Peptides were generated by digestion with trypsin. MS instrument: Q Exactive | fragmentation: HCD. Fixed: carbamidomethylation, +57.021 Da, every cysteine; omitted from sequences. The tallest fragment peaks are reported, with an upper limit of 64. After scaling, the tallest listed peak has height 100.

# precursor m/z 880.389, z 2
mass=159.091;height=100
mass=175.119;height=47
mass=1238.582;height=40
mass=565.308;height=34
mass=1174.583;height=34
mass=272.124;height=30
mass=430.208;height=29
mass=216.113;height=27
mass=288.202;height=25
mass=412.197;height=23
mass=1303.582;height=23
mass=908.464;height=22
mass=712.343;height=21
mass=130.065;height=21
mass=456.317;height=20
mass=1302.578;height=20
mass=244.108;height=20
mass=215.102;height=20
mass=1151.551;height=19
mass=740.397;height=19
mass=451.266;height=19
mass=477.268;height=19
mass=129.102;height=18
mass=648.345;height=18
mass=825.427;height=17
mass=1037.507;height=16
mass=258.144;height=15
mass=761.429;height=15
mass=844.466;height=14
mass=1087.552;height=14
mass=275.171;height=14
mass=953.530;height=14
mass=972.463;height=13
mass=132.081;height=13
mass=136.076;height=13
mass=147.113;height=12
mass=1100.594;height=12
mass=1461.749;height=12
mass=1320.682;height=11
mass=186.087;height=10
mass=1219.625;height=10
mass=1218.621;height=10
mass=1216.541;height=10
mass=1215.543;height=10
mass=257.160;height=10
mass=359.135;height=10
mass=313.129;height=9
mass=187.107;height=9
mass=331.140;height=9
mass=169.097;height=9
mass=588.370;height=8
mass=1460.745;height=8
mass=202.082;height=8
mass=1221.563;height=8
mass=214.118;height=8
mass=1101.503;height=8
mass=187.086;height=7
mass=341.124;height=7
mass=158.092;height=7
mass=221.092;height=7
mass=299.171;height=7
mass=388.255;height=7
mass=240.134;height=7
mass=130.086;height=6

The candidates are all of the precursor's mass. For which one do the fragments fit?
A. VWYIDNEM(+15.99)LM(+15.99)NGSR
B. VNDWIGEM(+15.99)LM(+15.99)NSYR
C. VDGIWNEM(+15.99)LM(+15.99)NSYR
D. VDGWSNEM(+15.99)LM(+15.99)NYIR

(D)
The b and y ion matches total 1 for A, 2 for B, 3 for C and 12 for D.

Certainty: very strong, 99%
Peaks accounted for:
imm. Y: 136.08
y1-NH3: 158.09
imm. W: 159.09
y1: 175.12
a2: 187.11
b2: 215.10
b3: 272.12
y2: 288.20
internal GWS-H2O: 313.13
internal GWS: 331.14
internal DGW: 359.14
y3: 451.27
y4: 565.31
y5-CH4SO: 648.35
y5: 712.34
y6-CH4SO: 761.43
y6: 825.43
y7-CH4SO: 908.46
y7: 972.46
y8-CH4SO: 1037.51
y8: 1101.50
y9-CH4SO: 1151.55
y9: 1215.54
y9 M+1: 1216.54
y10-CH4SO: 1238.58
y10: 1302.58
y10 M+1: 1303.58